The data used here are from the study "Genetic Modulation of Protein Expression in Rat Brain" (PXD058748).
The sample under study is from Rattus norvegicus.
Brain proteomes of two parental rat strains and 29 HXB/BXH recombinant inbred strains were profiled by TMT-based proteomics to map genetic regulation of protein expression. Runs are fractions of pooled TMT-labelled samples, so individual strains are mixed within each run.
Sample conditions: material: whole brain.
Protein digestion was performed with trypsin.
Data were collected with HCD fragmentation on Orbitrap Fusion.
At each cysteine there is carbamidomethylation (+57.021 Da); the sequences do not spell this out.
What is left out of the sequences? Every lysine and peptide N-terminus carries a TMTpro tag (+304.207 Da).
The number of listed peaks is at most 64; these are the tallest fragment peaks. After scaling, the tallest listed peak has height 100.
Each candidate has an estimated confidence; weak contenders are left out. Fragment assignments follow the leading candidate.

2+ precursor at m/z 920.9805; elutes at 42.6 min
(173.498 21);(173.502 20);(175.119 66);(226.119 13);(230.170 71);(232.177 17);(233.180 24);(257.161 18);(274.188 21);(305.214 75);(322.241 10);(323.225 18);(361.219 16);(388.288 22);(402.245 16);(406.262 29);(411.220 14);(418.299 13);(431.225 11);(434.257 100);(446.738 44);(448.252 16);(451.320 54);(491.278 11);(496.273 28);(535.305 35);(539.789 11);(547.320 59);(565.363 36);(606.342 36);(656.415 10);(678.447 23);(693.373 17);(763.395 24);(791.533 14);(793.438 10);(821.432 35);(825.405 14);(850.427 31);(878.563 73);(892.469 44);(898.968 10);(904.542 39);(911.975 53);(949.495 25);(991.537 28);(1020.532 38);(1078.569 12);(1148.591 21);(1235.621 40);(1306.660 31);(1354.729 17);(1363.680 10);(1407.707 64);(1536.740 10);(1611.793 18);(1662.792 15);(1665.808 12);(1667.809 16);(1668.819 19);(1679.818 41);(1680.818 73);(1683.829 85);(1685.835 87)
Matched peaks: 175.119: y1; 257.161: y2-NH3; 274.188: y2; 305.214: cleaved tag; 361.219: y3; 406.262: a1; 431.225: y4-NH3; 434.257: b1; 448.252: y4; 535.305: b2; 547.320: y5; 606.342: b3; 693.373: b4; 763.395: y7; 793.438: a5; 821.432: b5; 850.427: y8; 892.469: b6; 911.975: precursor-H2O^2+; 949.495: y9; 991.537: b7; 1020.532: y10; 1078.569: b8; 1148.591: y11; 1235.621: y12; 1306.660: y13; 1407.707: y14
Candidate: ETASQAVSSEVSSVR - 99%
PTMs: only the fixed ones
Formula: C69[13C]7H130N20[15N]2O30
Mass error: -1.9 ppm
Measured neutral mass: 1839.946 Da
Residues whose order the peaks leave open: S9-E10